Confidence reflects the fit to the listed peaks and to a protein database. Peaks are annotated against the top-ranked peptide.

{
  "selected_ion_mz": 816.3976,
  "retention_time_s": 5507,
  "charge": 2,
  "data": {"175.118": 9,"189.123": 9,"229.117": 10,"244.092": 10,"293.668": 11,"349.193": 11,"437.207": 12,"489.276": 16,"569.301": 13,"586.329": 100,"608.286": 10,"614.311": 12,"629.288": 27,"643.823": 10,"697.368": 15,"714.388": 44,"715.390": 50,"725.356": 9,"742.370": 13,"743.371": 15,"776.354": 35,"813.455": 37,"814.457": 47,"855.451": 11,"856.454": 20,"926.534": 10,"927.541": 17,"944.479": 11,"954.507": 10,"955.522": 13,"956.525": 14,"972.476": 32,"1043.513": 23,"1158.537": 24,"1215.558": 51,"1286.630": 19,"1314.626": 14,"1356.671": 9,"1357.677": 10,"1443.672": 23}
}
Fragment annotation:
189.12,y2 +VA
629.29,b5
776.35,b6 +F
437.21,b7++ +P
972.48,b8 +V
1043.51,b9 +A
1158.54,b10 +D
1215.56,b11 +G
608.29,b11++
1314.63,b12 +V
1443.67,b13 +E
944.48,a8
1286.63,a12
244.09,internal ADG
Possible identities:
* ERLDDFPVADGVEVA (firm)
Modified residues: none
Molecular formula: C71H110N18O26
Calculated monoisotopic mass: 1630.7839 Da
Error: -2.0 ppm
Cleavages seen: 9 of 14
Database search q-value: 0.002
Cleavage: one end was not made by the enzyme
Order not shown by the fragments: E1-D5, V14-A15

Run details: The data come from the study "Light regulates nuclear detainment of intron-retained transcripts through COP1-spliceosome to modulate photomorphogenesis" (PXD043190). Biological source: Arabidopsis thaliana. Recorded for this sample: genotype: DCS1 overexpression (YFP tag); treatment: immunoprecipitation bait DCS1 (YFP tag). Digested with trypsin. The fragmentation method was HCD, and the measurements were made on Orbitrap Fusion.